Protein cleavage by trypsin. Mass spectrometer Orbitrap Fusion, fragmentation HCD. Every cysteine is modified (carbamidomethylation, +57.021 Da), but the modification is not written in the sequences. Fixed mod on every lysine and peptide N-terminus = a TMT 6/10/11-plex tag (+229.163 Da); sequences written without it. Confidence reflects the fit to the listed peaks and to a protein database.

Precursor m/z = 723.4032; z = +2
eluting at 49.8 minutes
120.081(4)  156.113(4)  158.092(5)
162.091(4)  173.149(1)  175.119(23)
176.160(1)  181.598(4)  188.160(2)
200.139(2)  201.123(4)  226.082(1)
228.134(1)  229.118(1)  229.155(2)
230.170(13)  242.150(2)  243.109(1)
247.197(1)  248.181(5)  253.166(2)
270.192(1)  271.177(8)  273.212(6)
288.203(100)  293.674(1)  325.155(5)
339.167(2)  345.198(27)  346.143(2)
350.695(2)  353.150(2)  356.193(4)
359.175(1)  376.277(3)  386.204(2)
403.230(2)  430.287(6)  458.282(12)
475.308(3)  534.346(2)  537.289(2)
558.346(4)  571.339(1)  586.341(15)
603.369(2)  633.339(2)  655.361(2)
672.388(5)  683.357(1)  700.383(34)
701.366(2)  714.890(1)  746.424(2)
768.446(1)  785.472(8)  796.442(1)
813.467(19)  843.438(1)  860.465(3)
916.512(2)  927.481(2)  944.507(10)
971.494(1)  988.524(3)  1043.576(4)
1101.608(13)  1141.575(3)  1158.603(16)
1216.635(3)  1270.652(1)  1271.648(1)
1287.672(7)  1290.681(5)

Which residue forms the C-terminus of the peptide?
Residue: arginine (R).

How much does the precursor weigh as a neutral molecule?
1444.792 Da, calculated as (m/z − 1.00728) × 2.

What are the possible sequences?
1) DLQNLMVDLR, probability 99%

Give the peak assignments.
175.119,y1
288.203,y2
403.230,y3
633.339,y5
746.424,y6
860.465,y7
988.524,y8
1101.608,y9
345.198,b1
458.282,b2
586.341,b3
700.383,b4
813.467,b5
944.507,b6
1043.576,b7
1158.603,b8
158.092,y1-NH3
270.192,y2-H2O
271.177,y2-NH3
386.204,y3-NH3
843.438,y7-NH3
971.494,y8-NH3
683.357,b4-NH3
796.442,b5-NH3
927.481,b6-NH3
1141.575,b8-NH3
430.287,a2
558.346,a3
672.388,a4
785.472,a5
916.512,a6
714.890,parent-NH3++
200.139,internal NL-CO
201.123,internal DL-CO
228.134,internal NL
229.118,internal DL
242.150,internal LQ
243.109,internal QN
346.143,internal MVD
356.193,internal LQN
359.175,internal NLM
230.170,whole tag

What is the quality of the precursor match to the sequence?
The calculated value is m/z 723.4028, and the resulting error is +0.5 ppm.

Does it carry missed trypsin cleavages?
There are none.